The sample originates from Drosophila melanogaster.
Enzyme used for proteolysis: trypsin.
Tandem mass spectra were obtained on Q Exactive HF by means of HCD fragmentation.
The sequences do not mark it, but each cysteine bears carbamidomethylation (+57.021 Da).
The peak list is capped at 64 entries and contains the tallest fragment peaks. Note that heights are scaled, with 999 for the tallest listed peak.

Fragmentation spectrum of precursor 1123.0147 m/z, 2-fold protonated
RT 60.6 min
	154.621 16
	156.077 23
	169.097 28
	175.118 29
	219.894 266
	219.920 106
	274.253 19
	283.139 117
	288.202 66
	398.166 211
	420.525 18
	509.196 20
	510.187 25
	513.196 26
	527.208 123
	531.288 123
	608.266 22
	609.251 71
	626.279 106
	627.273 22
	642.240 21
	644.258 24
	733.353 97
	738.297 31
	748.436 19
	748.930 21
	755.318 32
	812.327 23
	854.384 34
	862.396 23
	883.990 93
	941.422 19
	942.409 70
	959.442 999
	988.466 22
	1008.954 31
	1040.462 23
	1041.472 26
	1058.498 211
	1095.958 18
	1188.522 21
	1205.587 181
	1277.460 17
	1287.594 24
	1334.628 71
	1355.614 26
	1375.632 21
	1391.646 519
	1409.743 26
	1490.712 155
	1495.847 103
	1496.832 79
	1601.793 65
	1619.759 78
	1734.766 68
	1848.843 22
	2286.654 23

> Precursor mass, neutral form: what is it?
Neutral mass: 2244.015 Da; formula: (m/z − 1.00728) × 2.

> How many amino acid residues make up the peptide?
20 residues in total.

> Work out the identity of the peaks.
175.118 y1 | 288.202 y2 | 531.288 y4 | 733.353 y6 | 862.396 y7 | 959.442 y8 | 1058.498 y9 | 1205.587 y10 | 1334.628 y11 | 1391.646 y12 | 1490.712 y13 | 1619.759 y14 | 1734.766 y15 | 1848.843 y16 | 1008.954 y18²⁺ | 626.279 b6 | 755.318 b7 | 854.384 b8 | 1040.462 b10 | 941.422 y8-H2O | 942.409 y8-NH3 | 1041.472 y9-NH3 | 608.266 b6-H2O | 609.251 b6-NH3 | 738.297 b7-NH3 | 169.097 int(PA) | 283.139 int(PAN) | 398.166 int(DPAN) | 527.208 int(PANDE)

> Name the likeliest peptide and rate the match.
IDPANDEVGEFVPESDNELR, probability 0.99

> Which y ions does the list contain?
y1, y2, y4, y6, y7, y8, y9, y10, y11, y12, y13, y14, y15, y16 and y18.

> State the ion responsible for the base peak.
The peak at m/z 959.442 is assigned to y8, which represents the last 8 residues (PESDNELR), charge 1+.

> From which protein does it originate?
20-hydroxyecdysone protein (ImpE2, P29681), residues 401 to 420.